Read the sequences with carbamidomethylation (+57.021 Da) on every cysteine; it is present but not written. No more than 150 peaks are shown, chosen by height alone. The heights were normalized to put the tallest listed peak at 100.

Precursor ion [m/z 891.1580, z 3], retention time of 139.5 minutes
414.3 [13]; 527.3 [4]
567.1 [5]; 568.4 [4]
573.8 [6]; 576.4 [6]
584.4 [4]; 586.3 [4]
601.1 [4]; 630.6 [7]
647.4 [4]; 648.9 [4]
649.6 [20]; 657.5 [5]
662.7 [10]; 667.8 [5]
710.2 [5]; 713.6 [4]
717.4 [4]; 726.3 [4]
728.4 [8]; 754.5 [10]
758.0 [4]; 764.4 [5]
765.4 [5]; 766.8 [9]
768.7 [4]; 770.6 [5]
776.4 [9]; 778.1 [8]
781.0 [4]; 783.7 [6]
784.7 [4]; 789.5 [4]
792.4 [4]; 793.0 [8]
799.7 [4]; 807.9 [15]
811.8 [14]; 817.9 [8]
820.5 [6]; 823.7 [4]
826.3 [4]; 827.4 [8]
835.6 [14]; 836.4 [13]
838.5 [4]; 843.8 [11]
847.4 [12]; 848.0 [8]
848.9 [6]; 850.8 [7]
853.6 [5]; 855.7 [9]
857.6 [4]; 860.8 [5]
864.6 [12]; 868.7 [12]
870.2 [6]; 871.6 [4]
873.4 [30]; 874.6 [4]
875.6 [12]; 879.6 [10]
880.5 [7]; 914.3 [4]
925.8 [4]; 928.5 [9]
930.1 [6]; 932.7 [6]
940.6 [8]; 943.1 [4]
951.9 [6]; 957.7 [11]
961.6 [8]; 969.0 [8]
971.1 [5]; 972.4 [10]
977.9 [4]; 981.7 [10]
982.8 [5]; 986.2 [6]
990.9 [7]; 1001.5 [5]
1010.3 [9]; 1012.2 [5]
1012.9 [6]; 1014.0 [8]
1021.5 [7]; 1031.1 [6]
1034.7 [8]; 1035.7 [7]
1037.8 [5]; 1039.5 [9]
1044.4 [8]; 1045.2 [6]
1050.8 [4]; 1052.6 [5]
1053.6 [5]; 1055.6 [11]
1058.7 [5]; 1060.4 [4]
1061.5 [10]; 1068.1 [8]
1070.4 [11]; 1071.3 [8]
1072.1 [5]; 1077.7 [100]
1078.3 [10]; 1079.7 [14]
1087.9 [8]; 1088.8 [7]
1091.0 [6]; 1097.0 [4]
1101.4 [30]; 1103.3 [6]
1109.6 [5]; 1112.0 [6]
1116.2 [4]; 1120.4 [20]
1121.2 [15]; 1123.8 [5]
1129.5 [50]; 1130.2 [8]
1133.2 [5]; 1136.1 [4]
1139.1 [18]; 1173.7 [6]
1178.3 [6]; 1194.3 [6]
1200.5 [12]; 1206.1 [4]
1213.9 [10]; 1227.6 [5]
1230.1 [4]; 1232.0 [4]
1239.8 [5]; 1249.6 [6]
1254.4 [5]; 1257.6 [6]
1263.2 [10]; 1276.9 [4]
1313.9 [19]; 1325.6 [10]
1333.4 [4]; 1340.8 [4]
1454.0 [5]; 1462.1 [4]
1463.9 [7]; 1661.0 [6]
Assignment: (+26.02)-VKDYVDIVEIGTPIIYNEGLPAVK
Reliability: moderate
Precursor neutral mass: 2670.452 Da
Matched peaks: 414.3 y4, 527.3 y5, 584.4 y6, 728.4 b13²⁺ or b6-H2O, 827.4 y8, 1044.4 b18²⁺, 1129.5 b20²⁺, 1213.9 b22²⁺, 1263.2 b23²⁺, 1313.9 y12

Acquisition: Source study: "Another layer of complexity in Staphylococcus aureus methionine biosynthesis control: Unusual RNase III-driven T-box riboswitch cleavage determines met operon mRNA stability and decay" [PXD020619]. Sample from Staphylococcus aureus subsp. aureus str. Newman. The proteins were cleaved with trypsin. Tandem mass spectra were obtained by CID. Fragment masses are of low resolution, good to about 0.5 m/z.